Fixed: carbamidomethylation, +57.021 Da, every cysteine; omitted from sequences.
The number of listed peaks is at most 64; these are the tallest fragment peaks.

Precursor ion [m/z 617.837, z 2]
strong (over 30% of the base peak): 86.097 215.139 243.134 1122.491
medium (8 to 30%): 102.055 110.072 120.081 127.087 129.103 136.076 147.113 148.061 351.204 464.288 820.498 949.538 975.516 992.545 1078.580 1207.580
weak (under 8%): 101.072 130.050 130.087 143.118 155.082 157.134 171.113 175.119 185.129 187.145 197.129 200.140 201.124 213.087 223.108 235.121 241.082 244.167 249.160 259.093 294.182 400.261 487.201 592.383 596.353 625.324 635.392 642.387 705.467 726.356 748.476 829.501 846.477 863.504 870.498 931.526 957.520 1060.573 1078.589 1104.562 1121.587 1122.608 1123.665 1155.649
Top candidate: IEEDLK[Carbamyl]LGFK (high, 90%)
Elemental formula: C56H91N13O18; Theoretical neutral mass: 1233.6605 Da; Matched intensity: 59%; Bond coverage: 9 of 9; Order taken from the database: none
Fragment matches: [(147.113, "y1"), (294.182, "y2"), (351.204, "y3"), (464.288, "y4"), (635.392, "y5"), (748.476, "y6"), (863.504, "y7"), (992.545, "y8"), (1121.587, "y9"), (243.134, "b2"), (487.201, "b4"), (129.103, "y1-18"), (130.087, "y1-17"), (846.477, "y7-17"), (975.516, "y8-17"), (1104.562, "y9-17"), (215.139, "a2"), (143.118, "internal-LG-28"), (171.113, "internal-LG"), (241.082, "internal-EE-18"), (259.093, "internal-EE"), (86.097, "imm. L/I"), (102.055, "imm. E"), (120.081, "imm. F")]

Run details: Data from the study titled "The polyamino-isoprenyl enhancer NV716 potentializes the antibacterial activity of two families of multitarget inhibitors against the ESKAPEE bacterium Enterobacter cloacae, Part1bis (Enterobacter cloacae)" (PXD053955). The sample under study is from Enterobacter cloacae. Sample conditions: strain: ATCC 23355; material: cell lysate; extract: streptavidin enrichment of click-labelled proteins. Digestion of the proteins employed trypsin. The experiment used Q Exactive Plus as its mass spectrometer. The software merged each recognised isotope cluster into one peak at charge 1.